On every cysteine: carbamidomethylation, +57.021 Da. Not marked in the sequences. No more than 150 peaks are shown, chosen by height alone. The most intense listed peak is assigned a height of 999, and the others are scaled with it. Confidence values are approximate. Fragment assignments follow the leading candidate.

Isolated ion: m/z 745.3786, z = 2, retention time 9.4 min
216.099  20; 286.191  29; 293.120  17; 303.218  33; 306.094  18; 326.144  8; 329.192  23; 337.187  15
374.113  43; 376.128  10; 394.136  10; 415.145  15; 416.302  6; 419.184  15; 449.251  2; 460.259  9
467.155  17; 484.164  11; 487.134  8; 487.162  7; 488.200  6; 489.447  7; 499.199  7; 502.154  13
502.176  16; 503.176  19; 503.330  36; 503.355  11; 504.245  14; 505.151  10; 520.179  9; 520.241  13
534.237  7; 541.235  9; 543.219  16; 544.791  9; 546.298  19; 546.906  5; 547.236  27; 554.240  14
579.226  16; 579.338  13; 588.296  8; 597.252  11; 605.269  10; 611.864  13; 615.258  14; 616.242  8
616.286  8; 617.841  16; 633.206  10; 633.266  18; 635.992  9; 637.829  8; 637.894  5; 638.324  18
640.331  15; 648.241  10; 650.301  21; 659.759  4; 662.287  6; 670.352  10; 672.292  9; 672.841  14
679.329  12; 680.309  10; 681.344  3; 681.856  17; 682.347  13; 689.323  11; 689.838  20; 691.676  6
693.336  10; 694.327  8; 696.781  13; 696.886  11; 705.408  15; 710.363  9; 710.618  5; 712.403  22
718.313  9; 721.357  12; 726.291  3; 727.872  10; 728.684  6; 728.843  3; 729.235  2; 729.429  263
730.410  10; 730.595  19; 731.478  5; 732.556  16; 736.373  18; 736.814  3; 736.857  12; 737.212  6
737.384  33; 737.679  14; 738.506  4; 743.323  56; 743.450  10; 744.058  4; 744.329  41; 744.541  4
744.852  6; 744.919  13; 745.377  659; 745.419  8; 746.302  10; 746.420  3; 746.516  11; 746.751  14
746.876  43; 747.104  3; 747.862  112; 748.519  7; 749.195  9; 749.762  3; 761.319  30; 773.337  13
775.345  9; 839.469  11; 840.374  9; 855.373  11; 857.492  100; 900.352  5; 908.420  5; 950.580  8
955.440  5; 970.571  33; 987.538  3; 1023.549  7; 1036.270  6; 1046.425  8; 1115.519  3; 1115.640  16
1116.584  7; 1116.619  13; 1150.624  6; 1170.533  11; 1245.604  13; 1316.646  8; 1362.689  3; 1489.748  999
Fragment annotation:
303.218  y2
416.302  y3
503.330  y4
729.429  y6
857.492  y7
970.571  y8
637.829  y11++
681.344  y12++
216.099  b3
376.128  b4
520.179  b6
633.266  b7
761.319  b8
286.191  y2-NH3
712.403  y6-NH3
839.469  y7-H2O
672.841  y12-NH3++
415.145  b5-H2O
502.176  b6-H2O
615.258  b7-H2O
743.323  b8-H2O
840.374  b9-H2O
1170.533  b12-NH3
605.269  a7
736.373  parent-H2O++
736.857  parent-NH3++
745.377  parent++
1489.748  parent
744.329  b8-H2O M+1
Hits: {"AGSCGSLQPESIKR": "probable, 90%"}
Molecular formula: C60H104N20O22S
Monoisotopic mass: 1488.7355 Da
Explained intensity: 65%
Protein: Purine nucleoside phosphorylase, putative (PBANKA_1113000, A0A509ASB0)
Position in protein: 89-102
Precursor neutral mass: 1488.743 Da
Order not shown by the fragments: A1-G2, G5-S6, P9-E10, K13-R14

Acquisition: Protein digestion was performed with trypsin. Instrument: timsTOF Pro.